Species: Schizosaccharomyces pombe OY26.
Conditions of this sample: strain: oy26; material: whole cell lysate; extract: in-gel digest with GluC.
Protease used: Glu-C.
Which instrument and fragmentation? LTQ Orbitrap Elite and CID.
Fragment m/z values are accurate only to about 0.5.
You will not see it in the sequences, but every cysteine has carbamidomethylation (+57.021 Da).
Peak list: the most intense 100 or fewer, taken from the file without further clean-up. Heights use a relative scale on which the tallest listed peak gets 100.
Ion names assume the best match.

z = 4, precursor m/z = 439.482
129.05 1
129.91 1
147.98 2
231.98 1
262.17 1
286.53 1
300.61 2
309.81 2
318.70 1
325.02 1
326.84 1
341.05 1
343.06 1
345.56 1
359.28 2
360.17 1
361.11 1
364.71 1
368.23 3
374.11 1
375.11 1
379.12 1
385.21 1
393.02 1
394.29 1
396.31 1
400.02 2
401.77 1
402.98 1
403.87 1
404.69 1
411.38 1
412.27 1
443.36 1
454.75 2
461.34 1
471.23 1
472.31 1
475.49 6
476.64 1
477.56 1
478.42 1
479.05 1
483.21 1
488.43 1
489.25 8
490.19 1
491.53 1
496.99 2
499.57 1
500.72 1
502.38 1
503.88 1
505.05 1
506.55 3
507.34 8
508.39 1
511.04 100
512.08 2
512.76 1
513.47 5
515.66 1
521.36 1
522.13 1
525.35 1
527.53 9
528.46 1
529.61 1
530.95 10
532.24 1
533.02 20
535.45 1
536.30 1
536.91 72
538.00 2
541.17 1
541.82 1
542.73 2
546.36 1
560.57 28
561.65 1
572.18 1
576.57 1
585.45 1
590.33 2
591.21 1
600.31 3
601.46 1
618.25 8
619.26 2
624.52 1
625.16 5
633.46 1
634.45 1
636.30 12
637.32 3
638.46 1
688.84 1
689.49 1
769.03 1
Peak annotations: 507.34 -> y4, 636.30 -> y5 +E, 475.49 -> b7^2, 511.04 -> b8^2 +A, 560.57 -> b9^2 +V, 625.16 -> b10^2 +E, 536.91 -> b13^3 +KCA, 489.25 -> y4-H2O, 618.25 -> y5-H2O, 530.95 -> b13-H2O^3 or b13-NH3^3, 490.19 -> y4-H2O+i, 508.39 -> y4+i, 637.32 -> y5+i
Rank 1: IKRWFAFAVEKCAE
Certainty: 99%
Calculated mass: 1753.8974 Da | Cleavages seen: 5 of 13 | Protein: Probable 5-methyltetrahydropteroyltriglutamate--homocysteine methyltransferase (met26, Q9UT19) | Location: 350-363 | Taxon: Schizosaccharomyces pombe | Stretches of unproven order: I1-F7, K11-A13